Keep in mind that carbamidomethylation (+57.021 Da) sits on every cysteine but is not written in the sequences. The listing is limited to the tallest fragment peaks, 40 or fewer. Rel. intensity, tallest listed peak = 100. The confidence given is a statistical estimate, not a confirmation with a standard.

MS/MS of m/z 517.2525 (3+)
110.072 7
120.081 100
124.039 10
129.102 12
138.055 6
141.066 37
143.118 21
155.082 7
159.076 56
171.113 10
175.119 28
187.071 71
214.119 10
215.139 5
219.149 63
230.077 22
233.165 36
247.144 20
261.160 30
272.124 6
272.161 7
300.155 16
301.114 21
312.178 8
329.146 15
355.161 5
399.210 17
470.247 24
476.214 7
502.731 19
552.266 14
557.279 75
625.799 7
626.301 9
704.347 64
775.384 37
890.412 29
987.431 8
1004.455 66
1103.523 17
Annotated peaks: 175.119 (y1+ +R) | 312.178 (y2+ +H) | 399.210 (y3+ +S) | 470.247 (y4+ +A) | 557.279 (y5+ +S) | 704.347 (y6+ +F) | 775.384 (y7+ +A) | 890.412 (y8+ +D) | 1004.455 (y9+ +N) | 502.731 (y9++) | 1103.523 (y10+ +V) | 552.266 (y10++) | 625.799 (y11++ +F) | 187.071 (b2+ +GE) | 300.155 (b3+ +I) | 987.431 (y9-NH3+) | 159.076 (a2+) | 272.161 (a3+) | 214.119 (VN internal) | 219.149 (FV-CO internal) | 230.077 (ND internal) | 233.165 (IF-CO internal) | 247.144 (FV internal) | 261.160 (IF internal) | 301.114 (NDA internal) | 329.146 (VND internal) | 476.214 (FVND internal) | 110.072 (H immonium) | 120.081 (F immonium) | 626.301 (y11++ iso1)
Best candidate: GEIFVNDAFSASHR
Confidence: almost certain, 99%
Modifications: none; Elemental formula: C68H100N20O22; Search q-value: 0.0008; Protein match: Phosphoglycerate kinase (pgk, B5Y8I0); Organism: Coprothermobacter proteolyticus; Specificity: one end was not made by the enzyme

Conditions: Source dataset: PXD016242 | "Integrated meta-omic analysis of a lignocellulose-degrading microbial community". Experimental condition: organism: SEM1b microbial consortium (Ruminiclostridium thermocellum, Coprothermobacter proteolyticus, Methanothermobacter thermautotrophicus and others); material: cells from culture; medium: spruce cellulose medium; time: 38 h. The peptides come from proteins digested with trypsin. Note that the data were acquired on Q Exactive with HCD fragmentation.